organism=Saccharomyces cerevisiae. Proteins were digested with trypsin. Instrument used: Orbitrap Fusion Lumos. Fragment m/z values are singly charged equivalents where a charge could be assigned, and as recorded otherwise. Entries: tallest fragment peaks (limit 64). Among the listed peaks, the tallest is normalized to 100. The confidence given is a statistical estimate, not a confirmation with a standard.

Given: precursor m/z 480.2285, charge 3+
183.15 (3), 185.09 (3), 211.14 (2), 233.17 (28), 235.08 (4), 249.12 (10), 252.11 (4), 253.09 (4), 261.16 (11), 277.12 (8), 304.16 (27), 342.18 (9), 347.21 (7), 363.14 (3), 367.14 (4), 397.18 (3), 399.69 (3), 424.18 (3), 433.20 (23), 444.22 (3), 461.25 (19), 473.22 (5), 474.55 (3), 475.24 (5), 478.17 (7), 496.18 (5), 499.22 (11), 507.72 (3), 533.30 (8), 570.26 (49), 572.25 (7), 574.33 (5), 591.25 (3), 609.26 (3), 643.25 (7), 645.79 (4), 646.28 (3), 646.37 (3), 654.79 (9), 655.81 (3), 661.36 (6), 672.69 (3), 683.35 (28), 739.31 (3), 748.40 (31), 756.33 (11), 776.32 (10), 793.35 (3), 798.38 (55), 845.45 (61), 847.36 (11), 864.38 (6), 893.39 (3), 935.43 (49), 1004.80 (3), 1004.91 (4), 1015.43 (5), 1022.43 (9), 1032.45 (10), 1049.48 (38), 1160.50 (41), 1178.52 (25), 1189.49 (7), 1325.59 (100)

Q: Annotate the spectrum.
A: 304.16 y2; 433.20 y3; 570.26 y4; 683.35 y5; 342.18 y5²⁺; 798.38 y6; 399.69 y6²⁺; 935.43 y7; 1049.48 y8; 1178.52 y9; 1325.59 y10; 261.16 b2; 756.33 b6; 277.12 y4-NH3²⁺; 1032.45 y8-NH3; 1160.50 y9-H2O; 654.79 y10-NH3²⁺; 739.31 b6-NH3; 233.17 a2; 474.55 parent-NH3³⁺; 252.11 int(NH); 253.09 int(HD); 367.14 int(NHD); 496.18 int(ENHD)

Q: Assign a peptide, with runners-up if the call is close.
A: IFENHDIHEER (99%)

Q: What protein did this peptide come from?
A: Acetyl-CoA carboxylase, mitochondrial (HFA1, P32874), residues 1002 to 1012.

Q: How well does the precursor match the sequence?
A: theoretical_mz=480.2285; error=0.0 ppm.

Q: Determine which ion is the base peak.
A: You are looking at y10 at m/z 1325.59, which corresponds to the last 10 residues (FENHDIHEER), charge 1+.